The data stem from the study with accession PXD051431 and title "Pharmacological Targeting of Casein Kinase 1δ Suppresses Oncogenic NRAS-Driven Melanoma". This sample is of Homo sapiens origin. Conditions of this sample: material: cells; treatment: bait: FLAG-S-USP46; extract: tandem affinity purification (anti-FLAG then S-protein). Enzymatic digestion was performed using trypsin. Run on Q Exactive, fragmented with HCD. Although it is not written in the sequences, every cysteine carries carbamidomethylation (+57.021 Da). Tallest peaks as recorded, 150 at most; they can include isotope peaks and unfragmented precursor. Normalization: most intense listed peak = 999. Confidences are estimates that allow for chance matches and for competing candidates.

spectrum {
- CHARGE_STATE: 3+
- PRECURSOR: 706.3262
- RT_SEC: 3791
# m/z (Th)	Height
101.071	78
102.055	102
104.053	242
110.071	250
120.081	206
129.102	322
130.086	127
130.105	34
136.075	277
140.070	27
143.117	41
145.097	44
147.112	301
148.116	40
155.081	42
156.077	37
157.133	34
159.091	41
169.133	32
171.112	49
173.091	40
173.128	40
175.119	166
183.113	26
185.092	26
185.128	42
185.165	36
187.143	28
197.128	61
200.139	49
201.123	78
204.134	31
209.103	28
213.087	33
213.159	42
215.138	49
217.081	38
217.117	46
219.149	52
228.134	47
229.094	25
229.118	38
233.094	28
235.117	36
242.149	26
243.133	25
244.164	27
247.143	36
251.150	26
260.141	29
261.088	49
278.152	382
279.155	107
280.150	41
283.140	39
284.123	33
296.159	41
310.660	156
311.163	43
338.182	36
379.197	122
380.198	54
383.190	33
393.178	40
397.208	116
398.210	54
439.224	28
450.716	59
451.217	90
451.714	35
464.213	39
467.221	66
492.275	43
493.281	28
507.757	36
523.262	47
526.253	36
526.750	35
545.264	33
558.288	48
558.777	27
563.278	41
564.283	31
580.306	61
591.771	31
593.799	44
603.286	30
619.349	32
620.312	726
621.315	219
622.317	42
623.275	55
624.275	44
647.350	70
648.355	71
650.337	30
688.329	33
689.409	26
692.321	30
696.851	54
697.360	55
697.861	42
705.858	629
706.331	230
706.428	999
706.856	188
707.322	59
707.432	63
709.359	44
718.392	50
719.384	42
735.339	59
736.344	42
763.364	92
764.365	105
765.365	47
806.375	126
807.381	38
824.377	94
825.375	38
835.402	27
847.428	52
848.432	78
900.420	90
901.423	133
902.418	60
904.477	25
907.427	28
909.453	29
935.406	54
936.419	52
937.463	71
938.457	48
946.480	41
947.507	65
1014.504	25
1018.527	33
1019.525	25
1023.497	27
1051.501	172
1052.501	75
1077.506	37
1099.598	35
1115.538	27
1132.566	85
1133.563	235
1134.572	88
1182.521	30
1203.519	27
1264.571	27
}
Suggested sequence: SELHIEN(+0.98)LNMEADPGQYR
Probability: 98%
Chemical formula: C89H137N25O33S
Calculated monoisotopic mass: 2115.9531 Da
Intensity explained: 30%
Cleavages seen: 14 of 17
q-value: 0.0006
Residues whose order the peaks leave open: S1-E2, L3-H4, G15-Q16
Fragment ions: 101.07 immonium Q; 102.06 immonium E; 104.05 immonium M; 110.07 immonium H; 136.08 immonium Y; 175.12 y1; 217.08 b2; 283.14 int(PGQ); 284.12 int(ADP); 310.66 y5^2+; 311.16 y5^2+ isotope; 338.18 y2; 467.22 b4; 523.26 y4; 526.25 b9^2+; 526.75 b9^2+ isotope; 580.31 b5; 591.77 b10^2+; 603.29 y5-17; 620.31 y5; 621.32 y5 isotope; 622.32 y5 2nd isotope; 709.36 b6; 735.34 y6; 736.34 y6 isotope; 806.38 y7; 807.38 y7 isotope; 824.38 b7; 825.38 b7 isotope; 935.41 y8; 937.46 b8; 1051.50 b9; 1052.50 b9 isotope